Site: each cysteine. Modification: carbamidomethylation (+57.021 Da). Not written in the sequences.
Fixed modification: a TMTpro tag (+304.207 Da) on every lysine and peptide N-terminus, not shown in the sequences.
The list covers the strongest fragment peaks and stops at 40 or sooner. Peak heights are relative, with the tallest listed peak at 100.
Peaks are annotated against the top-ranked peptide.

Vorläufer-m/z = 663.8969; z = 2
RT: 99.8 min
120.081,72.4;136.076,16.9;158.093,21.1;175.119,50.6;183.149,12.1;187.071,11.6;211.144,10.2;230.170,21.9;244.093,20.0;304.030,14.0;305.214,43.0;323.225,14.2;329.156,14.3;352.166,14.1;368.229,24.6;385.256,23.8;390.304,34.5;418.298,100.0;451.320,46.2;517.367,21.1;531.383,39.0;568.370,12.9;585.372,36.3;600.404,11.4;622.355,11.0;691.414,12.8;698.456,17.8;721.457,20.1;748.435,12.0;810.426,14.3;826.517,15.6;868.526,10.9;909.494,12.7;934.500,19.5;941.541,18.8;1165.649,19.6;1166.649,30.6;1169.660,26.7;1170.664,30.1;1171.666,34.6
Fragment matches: y1 (175.119) | y7 (810.426) | y8 (909.494) | b1 (418.298) | b2 (517.367) | b4 (721.457) | b5 (868.526) | y1-NH3 (158.093) | y3-NH3 (329.156) | a1 (390.304) | internal-FGF (352.166) | Imm-F (120.081) | tag ion (305.214)
Leading candidate: LVFGFLNGR
Match confidence: 0.99
PTMs: only the fixed ones | Formula: C57[13C]7H100N14[15N]2O14 | Monoisotopic mass: 1325.7780 Da | Explained intensity: 43% | Cleavages seen: 5 of 8 | Source protein: Purine nucleoside phosphorylase (Pnp, P85973) | Location: 68-76

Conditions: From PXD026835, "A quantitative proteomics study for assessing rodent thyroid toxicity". organism=Rattus norvegicus. The sample: strain: Wistar (RjHan:WI), male; material: liver; fraction: 2. Cleavage enzyme: trypsin. Fragmentation was carried out by HCD, with Q Exactive HF as the instrument.